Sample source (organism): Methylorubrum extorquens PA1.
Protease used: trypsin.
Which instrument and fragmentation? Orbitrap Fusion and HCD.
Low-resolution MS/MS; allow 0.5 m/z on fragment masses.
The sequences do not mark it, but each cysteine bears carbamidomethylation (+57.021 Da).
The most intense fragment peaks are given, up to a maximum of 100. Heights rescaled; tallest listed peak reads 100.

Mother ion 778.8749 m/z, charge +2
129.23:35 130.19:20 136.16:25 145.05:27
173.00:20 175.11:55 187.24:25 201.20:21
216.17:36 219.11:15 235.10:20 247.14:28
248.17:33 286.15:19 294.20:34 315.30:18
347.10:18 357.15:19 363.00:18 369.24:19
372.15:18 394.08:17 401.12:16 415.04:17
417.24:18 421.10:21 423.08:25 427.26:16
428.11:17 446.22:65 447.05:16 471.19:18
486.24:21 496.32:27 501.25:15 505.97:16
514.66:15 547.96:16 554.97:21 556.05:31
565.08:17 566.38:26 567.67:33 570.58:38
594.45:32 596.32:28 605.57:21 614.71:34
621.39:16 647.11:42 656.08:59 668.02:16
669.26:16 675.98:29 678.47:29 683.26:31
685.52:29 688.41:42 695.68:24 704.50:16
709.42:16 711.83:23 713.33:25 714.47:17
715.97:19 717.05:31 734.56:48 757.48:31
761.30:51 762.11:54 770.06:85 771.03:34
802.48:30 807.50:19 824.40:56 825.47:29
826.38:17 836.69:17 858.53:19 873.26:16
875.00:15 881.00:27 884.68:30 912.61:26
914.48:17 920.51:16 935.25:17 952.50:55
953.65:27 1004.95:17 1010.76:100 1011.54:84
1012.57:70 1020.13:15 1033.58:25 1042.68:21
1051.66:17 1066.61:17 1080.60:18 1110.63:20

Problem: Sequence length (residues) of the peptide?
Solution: Number of residues: 13.

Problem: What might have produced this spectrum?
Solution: MDTGTVKWFNETK
Probability correct: 99%

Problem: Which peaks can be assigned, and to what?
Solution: a2 219.11, b2 247.14, y2 248.17, y11 2+ 656.08, p-H2O 2+ 770.06, y6 824.40, y6 13C 825.47, y7 952.50, y7 13C 953.65, y8-H2O 1033.58, y8 1051.66, b9 1066.61

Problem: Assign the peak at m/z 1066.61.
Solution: For m/z 1066.61, the assignment is b9: the first 9 residues (MDTGTVKWF), charge 1+.

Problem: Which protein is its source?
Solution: Cold-shock protein (cspA, A0A1S1P6F4), residues 1 to 13.

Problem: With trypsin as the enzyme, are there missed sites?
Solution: Total missed: 1 (after K7).